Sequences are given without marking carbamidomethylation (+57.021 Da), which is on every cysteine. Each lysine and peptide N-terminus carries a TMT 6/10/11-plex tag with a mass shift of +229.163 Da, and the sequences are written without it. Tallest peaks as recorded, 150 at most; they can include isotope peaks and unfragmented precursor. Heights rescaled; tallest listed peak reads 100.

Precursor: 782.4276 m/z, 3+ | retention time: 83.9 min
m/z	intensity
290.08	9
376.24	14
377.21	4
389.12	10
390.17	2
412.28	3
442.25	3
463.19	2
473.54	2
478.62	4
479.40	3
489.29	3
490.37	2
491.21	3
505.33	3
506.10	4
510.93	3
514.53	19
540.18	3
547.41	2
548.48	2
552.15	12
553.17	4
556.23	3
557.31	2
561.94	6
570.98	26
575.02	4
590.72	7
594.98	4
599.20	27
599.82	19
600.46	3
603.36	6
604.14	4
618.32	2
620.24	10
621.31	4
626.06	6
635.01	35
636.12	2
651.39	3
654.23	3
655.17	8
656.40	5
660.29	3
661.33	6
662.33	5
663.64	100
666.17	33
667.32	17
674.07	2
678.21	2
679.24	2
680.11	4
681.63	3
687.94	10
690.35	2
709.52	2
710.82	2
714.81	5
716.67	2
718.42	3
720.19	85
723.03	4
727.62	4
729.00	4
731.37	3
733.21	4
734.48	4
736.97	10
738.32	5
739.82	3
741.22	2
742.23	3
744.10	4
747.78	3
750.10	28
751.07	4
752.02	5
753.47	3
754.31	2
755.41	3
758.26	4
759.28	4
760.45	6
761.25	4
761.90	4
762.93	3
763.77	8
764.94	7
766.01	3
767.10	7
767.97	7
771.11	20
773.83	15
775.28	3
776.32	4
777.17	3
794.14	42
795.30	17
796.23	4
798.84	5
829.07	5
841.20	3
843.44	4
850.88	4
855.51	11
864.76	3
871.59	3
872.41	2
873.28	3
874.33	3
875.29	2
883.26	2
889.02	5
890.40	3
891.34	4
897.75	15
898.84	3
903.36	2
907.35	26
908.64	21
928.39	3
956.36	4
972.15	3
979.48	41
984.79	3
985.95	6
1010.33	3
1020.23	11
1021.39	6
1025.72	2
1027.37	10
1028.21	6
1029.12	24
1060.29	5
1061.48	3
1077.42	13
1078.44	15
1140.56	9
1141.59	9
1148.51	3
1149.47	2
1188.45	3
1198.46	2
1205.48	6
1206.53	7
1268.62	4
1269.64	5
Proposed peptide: VLNVEGDALGAGLLQNYVDR [99%]
Formula: C100[13C]4H170N27[15N]O33
Calculated monoisotopic mass: 2344.2590 Da
Explained intensity: 46%
Bond coverage: 15 of 19
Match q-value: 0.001
Taxon: Homo sapiens
Termini: one end was not made by the enzyme
Fragment matches: y2 +DR 290.08, y3 +V 389.12, y4 +Y 552.15, y5 +N 666.17, y6 +Q 794.14, y7 +L 907.35, y9 +GL 1077.42, y10 +A 1148.51, y11 +G 1205.48, b2 +VL 442.25, b3 +N 556.23, b4 +V 655.17, b7 +EGD 956.36, b8 +A 1027.37, b9 +L 1140.56, b10(2+) +G 599.20, b11 +A 1268.62, b11(2+) 635.01, b12(2+) +G 663.64, b13(2+) +L 720.19, b16(2+) +LQN 897.75, b17(2+) +Y 979.48, y3 M+1 390.17, y4 M+1 553.17, y5 M+1 667.32, y6 M+1 795.30, b8 M+1 1028.21, y10 M+1 1149.47

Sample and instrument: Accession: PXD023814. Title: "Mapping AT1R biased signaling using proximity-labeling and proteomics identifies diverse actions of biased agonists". Biological source: Homo sapiens. Peptides were produced with trypsin as the protease. Dissociation method: CID. Fragments were measured at unit resolution, so match them within 0.5 m/z.